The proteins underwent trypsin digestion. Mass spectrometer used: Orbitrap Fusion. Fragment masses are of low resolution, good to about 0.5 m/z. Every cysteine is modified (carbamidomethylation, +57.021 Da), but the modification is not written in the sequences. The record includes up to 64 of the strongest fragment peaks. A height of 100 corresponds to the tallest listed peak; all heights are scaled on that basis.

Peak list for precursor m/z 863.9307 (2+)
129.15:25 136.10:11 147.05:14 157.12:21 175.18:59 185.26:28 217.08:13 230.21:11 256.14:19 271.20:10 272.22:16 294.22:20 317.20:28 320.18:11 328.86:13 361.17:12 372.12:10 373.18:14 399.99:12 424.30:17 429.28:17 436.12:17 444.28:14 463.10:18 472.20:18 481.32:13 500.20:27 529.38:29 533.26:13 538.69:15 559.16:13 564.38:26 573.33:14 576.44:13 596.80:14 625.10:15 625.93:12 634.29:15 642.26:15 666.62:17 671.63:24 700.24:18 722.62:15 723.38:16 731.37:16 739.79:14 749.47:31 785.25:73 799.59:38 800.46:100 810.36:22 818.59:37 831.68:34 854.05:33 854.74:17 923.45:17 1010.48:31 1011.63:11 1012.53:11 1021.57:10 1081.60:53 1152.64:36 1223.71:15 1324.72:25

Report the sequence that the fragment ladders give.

Taking the precursor at m/z 863.9307 with its charge of 2+, we get a neutral mass of 1725.847 Da.

y ions read from the C-terminal end; the starting point is water plus a proton (19.018):
y1 175.18: +156.16 = R
y3 317.20: +142.02 = a mass that would fit A + A
y5 529.38: +212.18 = tentatively D + P, or L/I + V, order unknown
y6 666.62: +137.24 = H
y7 723.38: +56.76 = G
y8 810.36: +86.98 = S
y9 923.45: +113.09 = L/I
y10 1010.48: +87.03 = S
y11 1081.60: +71.12 = A
y12 1152.64: +71.04 = A
y13 1223.71: +71.07 = A
y14 1324.72: +101.01 = T
Last y -> MH+ (whole peptide): 402.13 = an unassigned stretch

b ions: N-terminus first, starting mass one proton (1.007):
b2 185.26: +184.25 = tentatively A + L/I, or P + S, order unknown
b3 256.14: +70.88 = A

b 256.14 plus y 1324.72 differs from the neutral mass plus two protons by 147.00 = a mass that would fit F, or M(+15.99)

Partial sequence: [184.25 Da]A[147.00 Da]TAAASLSGH[212.18 Da][142.02 Da]R. L stands for leucine or isoleucine, which have the same mass.

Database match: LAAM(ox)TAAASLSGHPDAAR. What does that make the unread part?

Gap 184.25 -> LA (184.121)
Gap 147.00 -> M(ox) (147.035)
Gap 212.18 -> PD (212.080)
Gap 142.02 -> AA (142.074)
Calculated mass 1725.847 Da; observed 1725.847 Da.

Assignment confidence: very strong
Ion assignments: {"y1": 175.18, "y3": 317.20, "y5": 529.38, "y6": 666.62, "y7": 723.38, "y8": 810.36, "y9": 923.45, "y10": 1010.48, "y11": 1081.60, "y12": 1152.64, "y13": 1223.71, "y14": 1324.72, "b2": 185.26, "b3": 256.14, "a2 or y1-H2O": 157.12, "y10 isotope": 1011.63}